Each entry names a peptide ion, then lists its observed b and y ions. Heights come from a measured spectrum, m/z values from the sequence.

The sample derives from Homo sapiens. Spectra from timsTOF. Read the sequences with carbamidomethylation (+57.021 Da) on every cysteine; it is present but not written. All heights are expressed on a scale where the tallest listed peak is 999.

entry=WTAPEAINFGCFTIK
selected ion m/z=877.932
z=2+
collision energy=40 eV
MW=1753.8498
#,ProductMz,RelativeIntensity,Annotation
1,260.197,124,y(2)
2,288.134,323,b(2)
3,359.171,279,b(3)
4,361.245,162,y(3)
5,456.224,123,b(4)
6,508.313,282,y(4)
7,585.267,189,b(5)
8,656.304,223,b(6)
9,668.344,160,y(5)
10,725.365,613,y(6)
11,769.388,337,b(7)
12,872.433,686,y(7)
13,883.431,75,b(8)
14,986.476,999,y(8)
15,1030.499,88,b(9)
16,1087.521,109,b(10)
17,1099.560,257,y(9)
18,1170.598,196,y(10)
19,1247.551,102,b(11)
20,1299.640,73,y(11)
21,1394.620,145,b(12)
22,1396.693,231,y(12)
23,1467.730,177,y(13)
24,1495.667,126,b(13)
25,1568.778,111,y(14)

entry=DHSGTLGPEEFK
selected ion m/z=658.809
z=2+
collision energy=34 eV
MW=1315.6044
#,ProductMz,RelativeIntensity,Annotation
1,253.093,999,b(2)
2,294.181,181,y(2)
3,340.125,287,b(3)
4,397.147,285,b(4)
5,423.224,197,y(3)
6,498.194,410,b(5)
7,552.266,194,y(4)
8,611.278,465,b(6)
9,649.319,326,y(5)
10,668.300,441,b(7)
11,706.341,520,y(6)
12,765.353,159,b(8)
13,819.425,465,y(7)
14,894.395,389,b(9)
15,920.472,148,y(8)
16,977.494,161,y(9)
17,1023.438,164,b(10)
18,1064.526,810,y(10)
19,1170.506,101,b(11)

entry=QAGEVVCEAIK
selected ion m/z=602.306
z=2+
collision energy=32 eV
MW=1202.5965
#,ProductMz,RelativeIntensity,Annotation
1,331.234,235,y(3)
2,386.167,280,b(4)
3,460.277,271,y(4)
4,485.235,240,b(5)
5,584.304,502,b(6)
6,620.307,999,y(5)
7,719.376,710,y(6)
8,818.444,321,y(7)
9,873.377,212,b(8)
10,944.414,303,b(9)
11,947.487,190,y(8)
12,1004.508,936,y(9)
13,1075.545,244,y(10)